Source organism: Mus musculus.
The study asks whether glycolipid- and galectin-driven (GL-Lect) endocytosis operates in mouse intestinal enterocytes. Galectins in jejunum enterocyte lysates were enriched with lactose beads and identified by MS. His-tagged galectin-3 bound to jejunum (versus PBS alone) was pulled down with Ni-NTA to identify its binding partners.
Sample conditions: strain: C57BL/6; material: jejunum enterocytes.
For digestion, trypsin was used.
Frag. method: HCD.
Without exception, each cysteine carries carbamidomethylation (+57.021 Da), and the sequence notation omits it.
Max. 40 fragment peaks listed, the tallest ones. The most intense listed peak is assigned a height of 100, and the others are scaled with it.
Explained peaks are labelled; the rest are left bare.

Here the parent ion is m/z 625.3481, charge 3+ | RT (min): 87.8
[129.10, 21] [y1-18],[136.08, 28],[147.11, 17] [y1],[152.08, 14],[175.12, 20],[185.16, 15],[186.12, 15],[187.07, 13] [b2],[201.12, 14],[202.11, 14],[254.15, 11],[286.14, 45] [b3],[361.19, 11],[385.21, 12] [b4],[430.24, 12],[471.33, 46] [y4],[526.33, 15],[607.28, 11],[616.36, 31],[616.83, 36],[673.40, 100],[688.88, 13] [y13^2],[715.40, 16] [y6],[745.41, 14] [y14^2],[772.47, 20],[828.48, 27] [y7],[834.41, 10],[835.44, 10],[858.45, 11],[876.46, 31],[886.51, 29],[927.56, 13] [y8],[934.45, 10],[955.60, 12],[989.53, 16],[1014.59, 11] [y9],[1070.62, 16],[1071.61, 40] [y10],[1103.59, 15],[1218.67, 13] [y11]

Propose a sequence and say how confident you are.
ADVVISAFGSVLEDPKVK
Assignment confidence: almost certain

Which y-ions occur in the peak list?
y1, y4, y6, y7, y8, y9, y10, y11, y13 and y14.

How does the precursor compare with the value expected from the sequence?
The error is +1.5 ppm relative to the theoretical m/z of 625.3472.

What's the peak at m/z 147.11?
Peak m/z 147.11 -> y1: the last residue (K), charge 1+.

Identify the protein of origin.
Dihydropyrimidine dehydrogenase [NADP(+)] (Dpyd, Q8CHR6), residues 431 to 448.